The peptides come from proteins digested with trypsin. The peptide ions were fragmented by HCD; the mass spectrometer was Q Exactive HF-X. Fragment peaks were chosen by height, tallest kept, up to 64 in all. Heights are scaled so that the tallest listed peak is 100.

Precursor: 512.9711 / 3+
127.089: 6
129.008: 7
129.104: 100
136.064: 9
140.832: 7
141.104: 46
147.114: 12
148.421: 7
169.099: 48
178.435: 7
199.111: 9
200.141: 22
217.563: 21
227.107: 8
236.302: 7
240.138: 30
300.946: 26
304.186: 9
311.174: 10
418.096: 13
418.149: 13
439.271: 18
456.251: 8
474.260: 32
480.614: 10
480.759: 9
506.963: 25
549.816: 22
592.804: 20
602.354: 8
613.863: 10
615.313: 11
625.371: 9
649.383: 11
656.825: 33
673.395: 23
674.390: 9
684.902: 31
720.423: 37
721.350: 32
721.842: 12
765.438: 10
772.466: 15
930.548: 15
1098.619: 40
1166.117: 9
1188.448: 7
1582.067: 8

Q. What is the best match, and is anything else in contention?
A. PAAAKPAASVAKPTEK
Chance of being right: 99%

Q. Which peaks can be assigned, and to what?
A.
129.104 → y1-H2O
141.104 → a2
147.114 → y1
169.099 → b2
199.111 → int PT
200.141 → int AK
240.138 → b3
304.186 → b7^2
311.174 → b4
439.271 → b5
456.251 → y4-H2O
474.260 → y4
480.614 → y15^3
506.963 → p-H2O^3
549.816 → y11^2
602.354 → y5
613.863 → y12^2
649.383 → y13^2
673.395 → y6
684.902 → y14^2
720.423 → y15^2
765.438 → b9
772.466 → y7
1098.619 → y11